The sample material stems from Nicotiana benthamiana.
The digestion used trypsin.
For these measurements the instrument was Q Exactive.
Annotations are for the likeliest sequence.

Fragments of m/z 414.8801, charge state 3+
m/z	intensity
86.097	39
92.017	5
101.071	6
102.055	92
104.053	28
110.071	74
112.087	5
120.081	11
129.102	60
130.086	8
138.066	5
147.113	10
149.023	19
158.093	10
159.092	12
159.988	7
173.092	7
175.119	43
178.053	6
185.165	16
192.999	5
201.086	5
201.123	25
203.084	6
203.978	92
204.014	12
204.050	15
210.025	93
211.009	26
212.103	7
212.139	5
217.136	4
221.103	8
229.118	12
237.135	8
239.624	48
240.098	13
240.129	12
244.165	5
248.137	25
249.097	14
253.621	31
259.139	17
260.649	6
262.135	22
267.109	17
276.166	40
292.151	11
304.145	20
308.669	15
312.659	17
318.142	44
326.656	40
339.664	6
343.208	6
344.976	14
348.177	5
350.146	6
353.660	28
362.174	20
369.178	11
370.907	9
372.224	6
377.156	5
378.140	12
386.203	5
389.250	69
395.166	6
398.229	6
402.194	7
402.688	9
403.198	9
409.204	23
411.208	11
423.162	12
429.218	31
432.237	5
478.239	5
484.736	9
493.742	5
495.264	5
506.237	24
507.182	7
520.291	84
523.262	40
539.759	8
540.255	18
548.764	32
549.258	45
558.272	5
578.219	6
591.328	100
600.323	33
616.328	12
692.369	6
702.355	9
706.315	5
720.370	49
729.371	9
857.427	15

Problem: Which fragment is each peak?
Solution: 175.119 y1 +R, 276.166 y2 +T, 389.250 y3 +L, 520.291 y4 +M, 260.649 y4^2, 591.328 y5 +A, 720.370 y6 +E, 857.427 y7 +H, 429.218 y7^2, 493.742 y8^2 +E, 386.203 b3 +KQE, 523.262 b4 +H, 262.135 b4^2, 326.656 b5^2 +E, 362.174 b6^2 +A, 158.093 y1-NH3, 259.139 y2-NH3, 372.224 y3-NH3, 702.355 y6-H2O, 484.736 y8-H2O^2, 548.764 y9-H2O^2, 549.258 y9-NH3^2, 120.081 b2-H2O^2, 369.178 b3-NH3, 506.237 b4-NH3, 253.621 b4-NH3^2, 318.142 b5-NH3^2, 706.315 b6-NH3, 353.660 b6-NH3^2, 495.264 a4, 409.204 precursor-NH3^3, 173.092 int. EA-CO, 201.086 int. EA, 203.084 int. AM, 249.097 int. EH-H2O, 267.109 int. EH, 377.156 int. QEH-H2O, 395.166 int. QEH, 86.097 imm(L/I), 101.071 imm(Q), 102.055 imm(E), 104.053 imm(M), 110.071 imm(H), 112.087 imm(R-NH3)

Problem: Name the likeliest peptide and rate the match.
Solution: KQEHEAMLTR
Chance of being right: 0.99
Other candidates: -

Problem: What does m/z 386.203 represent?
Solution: You are looking at b3 at m/z 386.203, which corresponds to the first 3 residues (KQE), charge 1+.

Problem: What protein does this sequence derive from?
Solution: tRNA (guanine(26)-N(2))-dimethyltransferase (LOC104214318, A0A1U7V205, Nicotiana sylvestris), residues 67 to 76; the same sequence is also encoded elsewhere (other genes: 1).

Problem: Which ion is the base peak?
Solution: m/z 591.328 is due to y5, that is, the last 5 residues (AMLTR), charge 1+.

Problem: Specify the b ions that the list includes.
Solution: b3, b4, b5 and b6.